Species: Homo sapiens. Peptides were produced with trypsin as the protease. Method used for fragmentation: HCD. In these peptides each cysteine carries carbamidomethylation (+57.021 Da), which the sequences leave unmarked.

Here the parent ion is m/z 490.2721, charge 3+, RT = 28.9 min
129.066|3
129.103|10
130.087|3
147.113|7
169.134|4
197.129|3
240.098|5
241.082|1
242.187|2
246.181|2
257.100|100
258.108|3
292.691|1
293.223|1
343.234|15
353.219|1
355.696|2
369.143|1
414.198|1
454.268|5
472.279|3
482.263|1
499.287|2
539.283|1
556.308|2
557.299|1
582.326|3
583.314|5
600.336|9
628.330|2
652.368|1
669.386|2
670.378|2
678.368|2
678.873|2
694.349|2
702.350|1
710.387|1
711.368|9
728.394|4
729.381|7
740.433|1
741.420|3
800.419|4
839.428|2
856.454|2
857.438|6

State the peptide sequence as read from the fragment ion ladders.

The precursor appears at m/z 490.2721 with charge 3+; its neutral mass is 1467.794 Da.

The y ladder begins at 19.018 (water plus a proton) and is read from the C-terminus:
y1 147.113: +128.095 = K
y2 246.181: +99.068 = V
y3 343.234: +97.053 = P
y4 472.279: +129.045 = E
y5 600.336: +128.057 = Q
y6 729.381: +129.045 = tentatively E
y7 800.419: +71.038 = A
y8 857.438: +57.019 = G
End of the y ladder to MH+: 611.36 = residues not identified by this step

b ions read from the N-terminal end; the starting point is a proton (1.007):
b2 242.187: +241.180 = a mass that would fit K + L/I
b4 499.287: +257.100 = a mass that would fit A + W, or C(+57.02) + P, or E + Q
b6 669.386: +170.099 = a mass that would fit A + V, or G + L/I
b7 740.433: +71.047 = A

From b 499.287, y 857.438 and the neutral mass: 113.08 = L/I

Result: (241.180 Da)(257.100 Da)LGA(129.045 Da)QEPVK, incomplete where a mass is shown. Any L could be I.

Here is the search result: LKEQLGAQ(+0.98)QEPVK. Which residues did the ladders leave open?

241.180 = LK (calculated 241.179)
257.100 = EQ (calculated 257.101)
129.045 = Q(+0.98) (calculated 129.043)
The peptide's calculated mass is 1467.793 Da.

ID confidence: 0.95
Annotated peaks:
147.113	y1
246.181	y2
343.234	y3
472.279	y4
600.336	y5
729.381	y6
800.419	y7
857.438	y8
678.368	y12²⁺
242.187	b2
499.287	b4
669.386	b6
740.433	b7
129.103	y1-H2O
130.087	y1-NH3
454.268	y4-H2O
582.326	y5-H2O
583.314	y5-NH3
711.368	y6-H2O
839.428	y8-H2O
353.219	b3-H2O
482.263	b4-NH3
652.368	b6-NH3
258.108	int. GAQ(+0.98)
678.873	y12²⁺ iso1